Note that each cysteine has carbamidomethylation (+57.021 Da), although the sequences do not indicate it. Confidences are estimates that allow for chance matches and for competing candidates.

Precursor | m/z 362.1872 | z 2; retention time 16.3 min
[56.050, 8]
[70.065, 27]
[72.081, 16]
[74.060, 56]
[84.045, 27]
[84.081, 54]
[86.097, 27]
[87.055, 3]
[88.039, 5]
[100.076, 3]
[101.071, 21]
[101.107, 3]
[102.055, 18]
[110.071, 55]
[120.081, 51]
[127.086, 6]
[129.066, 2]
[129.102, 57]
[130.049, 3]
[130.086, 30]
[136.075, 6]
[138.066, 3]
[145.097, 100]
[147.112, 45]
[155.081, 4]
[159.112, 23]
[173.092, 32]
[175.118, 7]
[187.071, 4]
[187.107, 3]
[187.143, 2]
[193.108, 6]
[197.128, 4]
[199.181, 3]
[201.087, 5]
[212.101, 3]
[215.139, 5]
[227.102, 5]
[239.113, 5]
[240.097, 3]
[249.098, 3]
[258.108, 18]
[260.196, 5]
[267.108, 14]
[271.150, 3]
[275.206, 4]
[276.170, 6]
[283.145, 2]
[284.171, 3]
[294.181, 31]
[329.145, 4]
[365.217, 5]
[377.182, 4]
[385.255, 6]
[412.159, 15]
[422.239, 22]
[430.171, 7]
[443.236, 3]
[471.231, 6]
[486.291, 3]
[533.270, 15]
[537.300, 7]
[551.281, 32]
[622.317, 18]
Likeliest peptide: TAEGAFK
Certainty: firm, 99%
Molecular formula: C32H50N8O11 | Monoisotopic mass: 722.3599 Da | Precursor error: -0.1 ppm | Matched intensity: 68% | Backbone bonds with an ion: 6 of 6 | From protein: Protein farnesyltransferase subunit beta (MEDL_48015, A0A8S3U3K2) | Taxon: Mytilus edulis | Neutral mass: 722.360 Da
Annotation:
* 145.097 = a2
* 129.102 = y1-H2O
* 74.060 = a1
* 84.081 = immonium K-NH3
* 120.081 = immonium F
* 147.112 = y1
* 173.092 = b2
* 551.281 = y5
* 294.181 = y2
* 130.086 = y1-NH3
* 84.045 = immonium E-H2O
* 422.239 = y4
* 101.071 = int(GA-CO)
* 622.317 = y6
* 102.055 = immonium E
* 258.108 = int(AEG)
* 533.270 = y5-H2O
* 276.170 = y2-H2O
* 365.217 = y3
* 201.087 = int(AE)
* 187.071 = int(EG)
* 329.145 = int(AEGA)
* 155.081 = b2-H2O
* 240.097 = int(AEG-H2O)
* 101.107 = immonium K
* 129.066 = int(GA)

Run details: The sample was prepared from Mytilus edulis. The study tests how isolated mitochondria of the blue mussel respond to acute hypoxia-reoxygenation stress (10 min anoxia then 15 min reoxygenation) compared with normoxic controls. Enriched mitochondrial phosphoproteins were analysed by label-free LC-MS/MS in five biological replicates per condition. Experimental condition: material: digestive gland mitochondria; extract: phosphoprotein enrichment; treatment: hypoxia-reoxygenation (10 min anoxia, 15 min reoxygenation). Protease used: trypsin. Instrument | Q Exactive.